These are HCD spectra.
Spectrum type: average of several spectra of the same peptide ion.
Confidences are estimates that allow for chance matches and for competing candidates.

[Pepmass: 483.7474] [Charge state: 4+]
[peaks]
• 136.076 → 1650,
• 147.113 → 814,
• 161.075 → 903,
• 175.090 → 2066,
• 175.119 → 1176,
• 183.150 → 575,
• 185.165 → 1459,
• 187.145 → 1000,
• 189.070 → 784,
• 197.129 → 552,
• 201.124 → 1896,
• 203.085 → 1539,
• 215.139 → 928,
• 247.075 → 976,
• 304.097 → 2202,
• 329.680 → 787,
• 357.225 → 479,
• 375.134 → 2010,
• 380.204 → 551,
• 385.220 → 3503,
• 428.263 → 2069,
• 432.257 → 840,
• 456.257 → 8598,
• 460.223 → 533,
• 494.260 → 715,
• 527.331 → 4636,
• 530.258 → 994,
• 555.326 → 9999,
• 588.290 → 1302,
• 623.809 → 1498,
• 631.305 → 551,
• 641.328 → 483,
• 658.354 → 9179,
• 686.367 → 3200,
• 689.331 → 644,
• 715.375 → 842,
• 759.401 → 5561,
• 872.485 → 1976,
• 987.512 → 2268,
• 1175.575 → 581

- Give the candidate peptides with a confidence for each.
  #1 RVEAVMAGMDITPEREK - 99%

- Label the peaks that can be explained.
  y1: 147.113
internal-GM-CO: 161.075
internal-MA-CO: 175.090
internal-IT-CO: 187.145
internal-GM: 189.070
internal-IT-H2O: 197.129
internal-MA: 203.085
internal-IT: 215.139
internal-MD: 247.075
internal-GMD: 304.097
y5^2: 329.680
a3: 357.225
internal-AGMD: 375.134
y6^2: 380.204
b3: 385.220
a4: 428.263
y3: 432.257
b4: 456.257
y8^2: 494.260
a5: 527.331
b5: 555.326
y10^2: 588.290
y11^2: 623.809
y5-NH3: 641.328
y5: 658.354
b6: 686.367
y12^2: 689.331
y6: 759.401
y7: 872.485
y8: 987.512
y10: 1175.575